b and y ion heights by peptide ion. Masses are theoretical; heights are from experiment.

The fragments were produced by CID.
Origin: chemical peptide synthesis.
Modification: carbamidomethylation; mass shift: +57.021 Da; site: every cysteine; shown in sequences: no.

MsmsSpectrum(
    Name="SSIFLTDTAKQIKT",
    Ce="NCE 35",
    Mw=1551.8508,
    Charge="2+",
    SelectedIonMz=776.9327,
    moz=np.array([248.160, 288.155, 361.245, 395.245, 435.224, 489.303, 503.282, 532.785, 548.308, 559.824, 596.814, 617.398, 633.359, 649.356, 653.356, 688.435, 689.901, 717.404, 733.417, 764.383, 789.483, 865.430, 904.510, 936.467, 1005.557, 1064.562, 1118.642, 1192.621, 1265.710, 1305.705, 1378.794, 1433.800, 1465.826]),
    y=np.array([9, 4, 4, 1, 9, 7, 5, 1, 7, 6, 5, 12, 20, 5, 3, 8, 11, 5, 2, 2, 26, 5, 26, 9, 64, 8, 26, 33, 13, 100, 1, 1, 1]),
    assignment=["y2", "b3", "y3", "y7++", "b4", "y4", "y9++", "b10++", "b5", "y10++", "b11++", "y5", "y11++", "b6", "b12++", "y6", "y12++", "b13++", "y13++", "b7", "y7", "b8", "y8", "b9", "y9", "b10", "y10", "b11", "y11", "b12", "y12", "b13", "y13"]
)

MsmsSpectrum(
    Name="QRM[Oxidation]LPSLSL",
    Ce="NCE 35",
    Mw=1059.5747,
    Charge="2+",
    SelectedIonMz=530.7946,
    moz=np.array([219.134, 273.147, 285.167, 321.673, 332.218, 365.189, 419.250, 421.731, 432.202, 465.247, 466.765, 516.303, 545.286, 629.387, 642.339, 729.371, 776.422, 842.455, 929.487, 932.523]),
    y=np.array([28, 1, 2, 1, 4, 4, 3, 23, 3, 100, 1, 42, 34, 2, 5, 8, 1, 42, 4, 1]),
    assignment=["y2", "b4++", "b2", "b5++", "y3", "b6++", "y4", "b7++", "b3", "b8++", "y8++", "y5", "b4", "y6", "b5", "b6", "y7", "b7", "b8", "y8"]
)

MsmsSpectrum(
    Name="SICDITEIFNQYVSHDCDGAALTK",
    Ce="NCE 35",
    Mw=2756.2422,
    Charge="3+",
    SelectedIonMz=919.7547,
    moz=np.array([361.154, 361.245, 418.203, 432.282, 476.181, 503.319, 544.245, 560.340, 587.761, 589.265, 637.296, 675.367, 690.313, 718.827, 819.355, 835.398, 839.878, 913.412, 932.439, 950.425, 961.933, 1041.948, 1079.508, 1099.462, 1174.516, 1193.551, 1273.584, 1306.076, 1321.609, 1335.612, 1436.647, 1564.706, 1583.741, 1670.773, 1678.749, 1938.901]),
    y=np.array([18, 18, 2, 5, 18, 1, 18, 25, 32, 21, 19, 6, 12, 27, 19, 8, 100, 27, 5, 7, 7, 5, 13, 2, 12, 5, 4, 2, 4, 2, 4, 1, 4, 2, 1, 1]),
    assignment=["b3", "y3", "y8++", "y4", "b4", "y5", "y10++", "y6", "y11++", "b5", "y12++", "y7", "b6", "y13++", "b7", "y8", "y15++", "y16++", "b8", "y9", "b16++", "b17++", "b9", "b18++", "y11", "b10", "y12", "b23++", "b11", "y23++", "y13", "y14", "b13", "b14", "y15", "y17"]
)

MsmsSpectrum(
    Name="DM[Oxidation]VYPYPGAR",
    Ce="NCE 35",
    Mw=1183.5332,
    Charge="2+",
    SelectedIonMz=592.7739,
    moz=np.array([175.119, 246.156, 263.070, 282.150, 303.178, 362.138, 400.230, 412.208, 461.743, 525.201, 535.260, 563.294, 622.254, 660.346, 785.317, 823.410, 882.370, 922.478, 939.392, 1010.429]),
    y=np.array([1, 3, 18, 1, 1, 31, 14, 1, 1, 52, 1, 2, 1, 100, 11, 42, 1, 22, 1, 1]),
    assignment=["y1", "y2", "b2", "y5++", "y3", "b3", "y4", "y7++", "y8++", "b4", "y9++", "y5", "b5", "y6", "b6", "y7", "b7", "y8", "b8", "b9"]
)

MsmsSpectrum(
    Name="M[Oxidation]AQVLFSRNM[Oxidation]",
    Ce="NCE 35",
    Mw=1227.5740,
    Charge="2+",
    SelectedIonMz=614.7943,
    moz=np.array([219.080, 280.096, 335.652, 347.138, 392.195, 436.197, 446.207, 475.250, 523.229, 541.277, 559.291, 670.298, 706.359, 783.382, 793.391, 882.450, 949.492, 1010.509, 1063.535, 1081.546]),
    y=np.array([8, 12, 1, 38, 1, 24, 42, 3, 93, 4, 51, 100, 38, 84, 11, 40, 22, 15, 34, 2]),
    assignment=["b2", "y2", "y5++", "b3", "y6++", "y3", "b4", "b8++", "y4", "y9++", "b5", "y5", "b6", "y6", "b7", "y7", "b8", "y8", "b9", "y9"]
)

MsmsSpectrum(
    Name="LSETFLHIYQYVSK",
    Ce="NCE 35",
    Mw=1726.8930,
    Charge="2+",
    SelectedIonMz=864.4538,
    moz=np.array([330.166, 333.213, 431.214, 471.258, 496.277, 519.274, 552.790, 575.816, 578.282, 616.819, 624.335, 649.351, 691.366, 698.351, 699.874, 747.885, 764.396, 787.398, 791.401, 807.912, 828.425, 900.483, 941.509, 1037.542, 1104.572, 1150.625, 1232.631, 1297.694, 1395.694, 1398.742, 1494.763, 1527.784, 1581.795, 1614.816]),
    y=np.array([1, 7, 3, 2, 13, 5, 1, 3, 7, 3, 11, 8, 10, 9, 20, 2, 18, 56, 20, 19, 29, 40, 35, 100, 16, 44, 21, 14, 18, 5, 36, 2, 33, 1]),
    assignment=["b3", "y3", "b4", "b8++", "y4", "y8++", "b9++", "y9++", "b5", "b10++", "y5", "y10++", "b6", "b11++", "y11++", "b12++", "y12++", "y6", "b13++", "y13++", "b7", "y7", "b8", "y8", "b9", "y9", "b10", "y10", "b11", "y11", "b12", "y12", "b13", "y13"]
)

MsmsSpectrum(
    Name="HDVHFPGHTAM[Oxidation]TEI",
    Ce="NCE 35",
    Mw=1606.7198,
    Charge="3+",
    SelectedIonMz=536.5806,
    moz=np.array([245.114, 253.093, 261.145, 318.648, 352.162, 362.192, 367.174, 395.685, 438.200, 464.215, 489.220, 509.228, 514.738, 550.257, 560.261, 580.265, 623.775, 636.289, 674.299, 678.324, 681.312, 733.342, 735.838, 738.820, 790.363, 818.371, 875.393, 927.422, 972.445, 1028.470, 1099.507, 1119.514]),
    y=np.array([1, 2, 1, 9, 1, 2, 1, 1, 1, 2, 8, 6, 3, 3, 2, 1, 17, 5, 12, 1, 1, 1, 1, 100, 1, 1, 1, 1, 3, 1, 1, 1]),
    assignment=["b4++", "b2", "y2", "b5++", "b3", "y3", "b6++", "b7++", "y8++", "b8++", "b4", "y4", "b9++", "b10++", "y10++", "y5", "b11++", "b5", "b12++", "y12++", "y6", "b6", "y13++", "b13++", "b7", "y7", "y8", "b8", "y9", "b9", "b10", "y10"]
)

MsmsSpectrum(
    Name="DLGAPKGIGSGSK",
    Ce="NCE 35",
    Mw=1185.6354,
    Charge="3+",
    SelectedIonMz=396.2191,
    moz=np.array([117.576, 146.087, 147.113, 189.603, 218.114, 229.118, 234.145, 274.656, 286.140, 291.166, 303.166, 320.177, 357.177, 367.214, 378.198, 405.229, 415.740, 435.220, 451.259, 454.230, 477.256, 520.772, 536.311, 548.304, 582.325, 605.325, 639.346, 733.420, 752.430, 809.452, 830.473, 958.532]),
    y=np.array([1, 1, 1, 1, 6, 100, 1, 1, 7, 4, 1, 1, 15, 1, 11, 1, 57, 17, 20, 1, 25, 2, 3, 1, 1, 1, 1, 1, 1, 1, 1, 1]),
    assignment=["y2++", "y3++", "y1", "y4++", "y5++", "b2", "y2", "y6++", "b3", "y3", "y7++", "b7++", "b4", "y8++", "y4", "b9++", "y9++", "y5", "y10++", "b5", "b11++", "b12++", "y12++", "y6", "b6", "y7", "b7", "y8", "b8", "b9", "y9", "y11"]
)

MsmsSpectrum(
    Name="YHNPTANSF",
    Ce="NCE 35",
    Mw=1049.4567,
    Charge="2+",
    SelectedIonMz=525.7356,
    moz=np.array([166.086, 253.118, 301.130, 307.140, 367.161, 415.172, 438.198, 443.196, 444.204, 512.225, 539.246, 613.273, 636.299, 684.310, 750.342, 798.353, 885.385, 887.401]),
    y=np.array([25, 40, 20, 1, 16, 19, 10, 100, 26, 6, 2, 29, 13, 45, 8, 58, 45, 1]),
    assignment=["y1", "y2", "b2", "b5++", "y3", "b3", "y4", "b8++", "y8++", "b4", "y5", "b5", "y6", "b6", "y7", "b7", "b8", "y8"]
)

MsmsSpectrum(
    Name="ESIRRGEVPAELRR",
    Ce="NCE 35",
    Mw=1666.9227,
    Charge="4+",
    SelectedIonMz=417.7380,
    moz=np.array([148.773, 166.114, 175.119, 191.787, 215.466, 217.082, 222.656, 233.801, 247.817, 276.816, 280.840, 287.177, 309.838, 321.688, 322.696, 323.854, 330.166, 331.220, 342.189, 342.861, 350.198, 365.868, 371.222, 394.895, 408.883, 420.756, 444.304, 446.577, 464.254, 484.623, 485.277, 486.267, 498.611, 512.780, 513.634, 513.788, 548.299, 573.347, 591.839, 612.820, 642.368, 644.384, 669.362, 699.390, 726.431, 741.437, 828.432, 840.505, 927.501, 1224.633]),
    y=np.array([1, 3, 15, 1, 1, 1, 100, 1, 1, 1, 1, 1, 1, 2, 1, 1, 1, 1, 1, 1, 2, 1, 21, 3, 6, 1, 1, 1, 12, 1, 2, 1, 16, 1, 6, 6, 14, 1, 1, 61, 1, 1, 1, 1, 1, 1, 1, 1, 1, 1]),
    assignment=["y3+++", "y2++", "y1", "y4+++", "y5+++", "b2", "y3++", "b6+++", "y6+++", "b7+++", "y7+++", "y4++", "b8+++", "b5++", "y5++", "y8+++", "b3", "y2", "b9+++", "y9+++", "b6++", "b10+++", "y6++", "y10+++", "b11+++", "y7++", "y3", "b12+++", "b8++", "y12+++", "y8++", "b4", "b13+++", "b9++", "y13+++", "y9++", "b10++", "y4", "y10++", "b11++", "b5", "y5", "b12++", "b6", "y12++", "y6", "b7", "y7", "b8", "b11"]
)

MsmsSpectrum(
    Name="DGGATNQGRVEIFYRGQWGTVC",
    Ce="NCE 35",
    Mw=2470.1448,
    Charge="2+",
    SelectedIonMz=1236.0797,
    moz=np.array([379.165, 436.186, 516.205, 543.252, 622.265, 644.263, 701.285, 750.324, 758.356, 807.345, 832.911, 857.386, 861.421, 885.941, 914.452, 925.451, 956.454, 963.447, 978.481, 1018.490, 1035.502, 1047.001, 1085.497, 1097.525, 1121.545, 1126.510, 1147.059, 1150.055, 1178.566, 1198.581, 1273.578, 1345.650, 1386.662, 1508.713, 1515.705, 1614.773, 1664.814, 1721.835, 1770.874, 1827.896, 1849.894]),
    y=np.array([1, 1, 1, 1, 1, 1, 1, 1, 1, 1, 1, 1, 1, 1, 1, 1, 1, 1, 1, 2, 1, 1, 4, 2, 2, 2, 4, 3, 100, 3, 2, 1, 4, 1, 1, 2, 1, 1, 1, 1, 1]),
    assignment=["y3", "y4", "b6", "b11++", "y5", "b7", "b8", "y6", "y12++", "y7", "b15++", "b9", "b16++", "y14++", "y15++", "b17++", "b10", "y8", "y16++", "b18++", "y17++", "b19++", "b11", "b20++", "y19++", "y9", "b21++", "y20++", "y21++", "b12", "y10", "b13", "y11", "b14", "y12", "y13", "b15", "b16", "y14", "y15", "b17"]
)

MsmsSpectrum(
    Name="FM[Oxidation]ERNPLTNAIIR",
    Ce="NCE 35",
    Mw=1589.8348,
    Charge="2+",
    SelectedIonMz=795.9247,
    moz=np.array([288.203, 295.111, 344.211, 396.179, 401.287, 424.154, 449.279, 452.721, 472.324, 503.245, 506.301, 560.266, 580.255, 584.352, 586.367, 595.785, 648.873, 652.327, 687.415, 694.298, 800.499, 897.552, 904.435, 1005.482, 1011.595, 1119.525, 1167.696, 1190.562, 1296.738, 1303.646, 1416.730]),
    y=np.array([13, 5, 4, 6, 10, 7, 4, 3, 14, 4, 1, 5, 18, 100, 24, 17, 25, 17, 27, 32, 2, 82, 13, 5, 56, 17, 3, 13, 1, 19, 32]),
    assignment=["y2", "b2", "y6++", "b6++", "y3", "b3", "y8++", "b7++", "y4", "b8++", "y9++", "b9++", "b4", "y10++", "y5", "b10++", "y11++", "b11++", "y6", "b5", "y7", "y8", "b7", "b8", "y9", "b9", "y10", "b10", "y11", "b11", "b12"]
)

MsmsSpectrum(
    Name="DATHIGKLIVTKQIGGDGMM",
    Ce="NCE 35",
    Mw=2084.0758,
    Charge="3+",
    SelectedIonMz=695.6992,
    moz=np.array([213.093, 281.099, 288.119, 298.145, 338.120, 362.193, 425.178, 453.147, 475.277, 510.169, 519.241, 524.811, 538.262, 567.190, 575.335, 595.283, 625.318, 639.382, 680.274, 681.860, 703.412, 723.378, 759.954, 774.418, 788.464, 808.333, 816.975, 830.960, 836.462, 874.489, 899.489, 902.999, 936.428, 949.547, 968.520, 985.532, 1037.475, 1048.615, 1136.544, 1149.663, 1249.628, 1277.758, 1362.712, 1547.828]),
    y=np.array([1, 4, 1, 1, 1, 1, 4, 4, 7, 12, 4, 13, 10, 19, 9, 7, 5, 20, 8, 9, 5, 5, 59, 6, 29, 9, 17, 5, 8, 16, 8, 69, 9, 12, 100, 1, 11, 8, 6, 3, 1, 1, 1, 1]),
    assignment=["b4++", "y2", "b3", "b6++", "y3", "b7++", "b4", "y4", "b9++", "y5", "y10++", "b10++", "b5", "y6", "b11++", "b6", "y12++", "b12++", "y7", "y13++", "b13++", "b7", "b14++", "y15++", "b15++", "y8", "b16++", "y16++", "b8", "b17++", "y17++", "b18++", "y9", "b9", "b19++", "y19++", "y10", "b10", "y11", "b11", "y12", "b12", "y13", "y15"]
)